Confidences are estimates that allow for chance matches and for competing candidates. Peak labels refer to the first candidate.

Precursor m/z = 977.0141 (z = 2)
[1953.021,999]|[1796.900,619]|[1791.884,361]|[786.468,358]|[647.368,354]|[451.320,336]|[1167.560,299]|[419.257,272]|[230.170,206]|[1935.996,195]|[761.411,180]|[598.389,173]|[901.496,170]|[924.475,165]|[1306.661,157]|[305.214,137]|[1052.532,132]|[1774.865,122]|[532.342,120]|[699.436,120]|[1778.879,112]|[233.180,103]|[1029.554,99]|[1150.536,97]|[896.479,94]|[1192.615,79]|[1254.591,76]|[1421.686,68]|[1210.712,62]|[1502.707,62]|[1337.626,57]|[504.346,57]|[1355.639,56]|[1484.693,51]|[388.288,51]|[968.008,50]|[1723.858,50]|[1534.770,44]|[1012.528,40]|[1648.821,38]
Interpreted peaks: 451.32 y1 +K[TMTpro]; 598.39 y2 +F; 699.44 y3 +T; 786.47 y4 +S; 901.50 y5 +D; 1029.55 y6 +Q; 1192.62 y7 +Y; 1306.66 y8 +N; 1421.69 y9 +D; 1534.77 y10 +L; 419.26 b1 +[TMTpro]-N; 532.34 b2 +L; 647.37 b3 +D; 761.41 b4 +N; 924.48 b5 +Y; 1052.53 b6 +Q; 1167.56 b7 +D; 1254.59 b8 +S; 1355.64 b9 +T; 1502.71 b10 +F; 1012.53 y6-NH3; 1150.54 b7-NH3; 1337.63 b9-H2O; 1484.69 b10-H2O; 504.35 a2; 896.48 a5; 968.01 p-H2O++; 1953.02 p; 305.21 tag ion
Sequence: [TMTpro]-NLDNYQDSTFK[TMTpro]
Estimated probability: 99%
Theoretical neutral mass: 1952.0137 Da; Protein: Plexin-B2-like (LOC103062773, A0A9F5ICG2); Residues: 706-716; Observed mass: 1952.014 Da

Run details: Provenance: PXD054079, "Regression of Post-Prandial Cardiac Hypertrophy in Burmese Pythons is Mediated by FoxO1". Sample: Python bivittatus. Sample conditions: material: heart ventricle tissue; mixed: pooled feeding timepoints (TMT multiplex). Cleaved with trypsin. The instrument used was Q Exactive HF-X. Processing: isotope clusters collapsed and converted to charge 1; other peaks left as measured.